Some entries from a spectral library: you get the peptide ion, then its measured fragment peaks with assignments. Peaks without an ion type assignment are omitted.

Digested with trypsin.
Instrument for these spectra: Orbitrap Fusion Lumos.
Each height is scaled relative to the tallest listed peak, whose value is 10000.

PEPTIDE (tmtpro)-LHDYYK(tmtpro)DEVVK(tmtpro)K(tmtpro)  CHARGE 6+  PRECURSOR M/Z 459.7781
110.071:10000 [imm. H]
278.182:2315 [b(2)(2+)]
305.214:3048 [tag ion]
335.695:6428 [b(3)(2+)]
417.227:2940 [b(4)(2+)]
418.298:2361 [b(1)]
442.313:4905 [y(2)(2+)]
451.320:3513 [y(1)]
476.941:1961 [b(6)(3+)]
491.848:3359 [y(3)(2+)]
515.284:5046 [b(7)(3+)]
558.299:2570 [b(8)(3+)]
711.399:1512 [YK(tmtpro)D internal]
Chance of being right: 99%

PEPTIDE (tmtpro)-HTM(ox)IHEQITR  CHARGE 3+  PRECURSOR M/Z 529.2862
110.071:9390 [imm. H]
175.119:10000 [y(1)]
221.640:3240 [b(1)(2+)]
263.159:3191 [b(2)-H2O(2+)]
272.164:4418 [b(2)(2+)]
336.675:2628 [b(3)-H2O(2+)]
345.682:2572 [b(3)(2+)]
392.208:6010 [y(6)(2+)]
442.275:7309 [b(1)]
499.300:3210 [y(4)-H2O]
517.310:5358 [y(4)]
543.325:3755 [b(2)]
646.351:7696 [y(5)]
690.360:4106 [b(3)]
783.409:9609 [y(6)]
Chance of being right: 99%